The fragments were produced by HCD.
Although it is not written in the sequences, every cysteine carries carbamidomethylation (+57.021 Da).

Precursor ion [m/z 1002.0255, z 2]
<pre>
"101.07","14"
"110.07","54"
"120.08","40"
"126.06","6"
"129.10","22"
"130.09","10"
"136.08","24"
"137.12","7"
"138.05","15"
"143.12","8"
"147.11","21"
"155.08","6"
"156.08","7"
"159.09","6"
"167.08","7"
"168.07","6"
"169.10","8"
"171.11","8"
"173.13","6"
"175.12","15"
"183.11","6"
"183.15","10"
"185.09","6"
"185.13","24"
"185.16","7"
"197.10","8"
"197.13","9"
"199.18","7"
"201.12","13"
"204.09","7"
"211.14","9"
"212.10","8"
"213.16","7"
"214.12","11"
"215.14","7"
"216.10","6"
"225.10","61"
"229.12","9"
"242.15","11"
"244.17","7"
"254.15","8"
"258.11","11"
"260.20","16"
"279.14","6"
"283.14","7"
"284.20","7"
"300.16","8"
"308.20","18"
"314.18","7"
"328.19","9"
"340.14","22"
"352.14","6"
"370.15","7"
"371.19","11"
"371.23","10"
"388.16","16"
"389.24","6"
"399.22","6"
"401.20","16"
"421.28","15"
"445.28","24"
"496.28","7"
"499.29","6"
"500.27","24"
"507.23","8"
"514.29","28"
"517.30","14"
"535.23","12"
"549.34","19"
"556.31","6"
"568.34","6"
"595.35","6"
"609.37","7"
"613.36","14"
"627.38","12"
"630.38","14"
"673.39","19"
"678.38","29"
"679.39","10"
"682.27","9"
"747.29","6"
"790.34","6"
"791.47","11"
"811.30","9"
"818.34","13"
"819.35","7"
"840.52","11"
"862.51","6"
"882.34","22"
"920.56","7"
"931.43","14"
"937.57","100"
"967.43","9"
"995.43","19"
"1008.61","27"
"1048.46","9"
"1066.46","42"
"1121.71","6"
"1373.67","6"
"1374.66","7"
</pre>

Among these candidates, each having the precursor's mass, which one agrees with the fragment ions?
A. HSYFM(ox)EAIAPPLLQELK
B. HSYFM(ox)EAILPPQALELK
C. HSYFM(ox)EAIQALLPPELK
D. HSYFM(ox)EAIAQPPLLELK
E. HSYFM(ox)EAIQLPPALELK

A
Series b and y, matched ions: 18 for A, 12 for B, 12 for C, 14 for D and 12 for E.

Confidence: very strong, 99%
Interpreted peaks:
101.07 → imm(Q)
110.07 → imm(H)
120.08 → imm(F)
129.10 → y1-H2O
130.09 → y1-NH3
136.08 → imm(Y)
147.11 → y1
169.10 → AP internal
183.15 → PL-CO internal
185.13 → AI internal
197.10 → a2
211.14 → PL internal
225.10 → b2
242.15 → LQ internal
258.11 → QE internal
260.20 → y2
308.20 → PPL internal
370.15 → b3-H2O
371.23 → y3-H2O
388.16 → b3
389.24 → y3
421.28 → PPLL internal
499.29 → y4-H2O
500.27 → y4-NH3
507.23 → a4
517.30 → y4
535.23 → b4
549.34 → PPLLQ internal
613.36 → y5-NH3
630.38 → y5
678.38 → PPLLQE internal
682.27 → b5
811.30 → b6
840.52 → y7
882.34 → b7
931.43 → b8-CH4SO
937.57 → y8
995.43 → b8
1008.61 → y9
1048.46 → b9-H2O
1066.46 → b9
1121.71 → y10
1373.67 → b12